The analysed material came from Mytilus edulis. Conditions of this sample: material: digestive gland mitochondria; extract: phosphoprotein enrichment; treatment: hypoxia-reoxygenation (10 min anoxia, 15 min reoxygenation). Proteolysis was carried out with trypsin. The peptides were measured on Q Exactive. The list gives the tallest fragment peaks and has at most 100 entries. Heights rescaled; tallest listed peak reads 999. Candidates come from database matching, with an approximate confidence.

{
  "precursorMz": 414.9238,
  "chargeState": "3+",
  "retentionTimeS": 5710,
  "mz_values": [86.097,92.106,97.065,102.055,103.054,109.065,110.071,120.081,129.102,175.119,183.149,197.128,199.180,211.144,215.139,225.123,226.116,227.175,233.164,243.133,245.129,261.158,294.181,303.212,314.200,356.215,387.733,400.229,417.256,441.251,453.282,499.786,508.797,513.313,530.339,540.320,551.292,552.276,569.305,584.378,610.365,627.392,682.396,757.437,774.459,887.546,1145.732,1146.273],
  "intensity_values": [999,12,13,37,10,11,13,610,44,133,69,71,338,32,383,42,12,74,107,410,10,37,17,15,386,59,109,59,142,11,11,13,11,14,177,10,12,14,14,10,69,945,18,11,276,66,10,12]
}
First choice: LLELFPLNKR
Assignment confidence: very strong
Modifications: none; Calculated mass: 1241.7496 Da; Intensity explained: 95%; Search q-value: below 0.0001; From protein: 5MP1/2-like HEAT domain-containing protein (MEDL_25034, A0A8S3RS40); Residues: 219-228; Order taken from the database: none
Fragment assignments: 175.119 [y1], 303.212 [y2], 417.256 [y3], 530.339 [y4], 627.392 [y5], 314.200 [y5 2+], 774.459 [y6], 387.733 [y6 2+], 887.546 [y7], 508.797 [y8 2+], 227.175 [b2], 356.215 [b3], 400.229 [y3-NH3], 513.313 [y4-NH3], 610.365 [y5-NH3], 757.437 [y6-NH3], 499.786 [y8-H2O 2+], 199.180 [a2], 183.149 [internal PL-CO], 211.144 [internal PL], 215.139 [internal LE-CO], 225.123 [internal LE-H2O], 233.164 [internal LF-CO], 243.133 [internal LE], 245.129 [internal FP], 261.158 [internal LF], 453.282 [internal PLNK], 86.097 [immonium L/I], 102.055 [immonium E], 120.081 [immonium F]